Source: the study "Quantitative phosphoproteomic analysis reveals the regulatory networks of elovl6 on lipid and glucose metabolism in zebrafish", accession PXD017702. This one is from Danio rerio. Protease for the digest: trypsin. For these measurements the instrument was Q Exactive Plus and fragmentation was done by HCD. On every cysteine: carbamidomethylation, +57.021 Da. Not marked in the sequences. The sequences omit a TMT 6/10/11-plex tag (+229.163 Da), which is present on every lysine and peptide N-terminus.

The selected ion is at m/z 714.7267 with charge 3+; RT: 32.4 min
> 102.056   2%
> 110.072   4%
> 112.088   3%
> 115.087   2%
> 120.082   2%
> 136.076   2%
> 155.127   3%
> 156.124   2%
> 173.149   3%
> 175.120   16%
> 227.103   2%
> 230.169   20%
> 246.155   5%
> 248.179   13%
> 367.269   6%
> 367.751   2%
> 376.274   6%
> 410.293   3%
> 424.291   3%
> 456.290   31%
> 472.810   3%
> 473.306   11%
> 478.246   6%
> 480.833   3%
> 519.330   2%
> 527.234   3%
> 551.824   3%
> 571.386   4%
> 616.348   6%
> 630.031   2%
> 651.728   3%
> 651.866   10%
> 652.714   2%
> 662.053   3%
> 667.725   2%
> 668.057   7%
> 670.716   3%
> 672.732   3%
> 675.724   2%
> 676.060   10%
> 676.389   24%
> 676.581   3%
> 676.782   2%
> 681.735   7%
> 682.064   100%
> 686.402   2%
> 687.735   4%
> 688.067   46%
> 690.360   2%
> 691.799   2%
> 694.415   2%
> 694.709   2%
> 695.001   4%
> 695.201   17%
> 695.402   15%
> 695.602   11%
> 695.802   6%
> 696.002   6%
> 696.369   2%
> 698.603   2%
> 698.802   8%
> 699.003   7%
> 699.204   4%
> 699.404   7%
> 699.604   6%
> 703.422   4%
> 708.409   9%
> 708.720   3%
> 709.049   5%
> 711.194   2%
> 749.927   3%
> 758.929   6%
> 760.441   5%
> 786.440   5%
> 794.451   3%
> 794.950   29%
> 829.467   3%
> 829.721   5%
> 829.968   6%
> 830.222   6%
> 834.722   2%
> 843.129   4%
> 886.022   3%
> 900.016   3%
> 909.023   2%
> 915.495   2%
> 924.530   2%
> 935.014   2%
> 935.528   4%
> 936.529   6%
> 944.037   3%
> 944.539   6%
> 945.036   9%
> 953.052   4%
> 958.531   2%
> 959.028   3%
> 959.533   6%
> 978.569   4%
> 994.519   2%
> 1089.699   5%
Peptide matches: {"KFLLECRNS[+79.9663]PIAR": "confident"}
Modifications: phosphorylation on S9
Formula: C86[13C]8H159N24[15N]2O26PS
Error: -0.2 ppm
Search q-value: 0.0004
From protein: Eukaryotic translation initiation factor 4E-binding protein 3 (eif4ebp3, Q5U3D2)
Protein positions: 52-64
Taxon: Danio rerio
Observed mass: 2141.158 Da
Order not fixed by the main ion series: K1-F2, C6-R7, P10-I11
Assignments:
102.056,imm(E)
112.088,imm(R-NH3)
120.082,imm(F)
175.120,y1
230.169,whole tag
246.155,y2
367.751,b2^2
424.291,b3^2
456.290,y4
478.246,y8-H3PO4^2
480.833,b4^2
527.234,y8^2
682.064,prec-H3PO4^3
694.415,b7-H2O^2
703.422,b7^2
708.720,prec-H2O^3
709.049,prec-NH3^3
760.441,b8^2
794.950,b9-H3PO4^2
900.016,b11-H3PO4^2
935.528,b12-H3PO4^2
1089.699,b5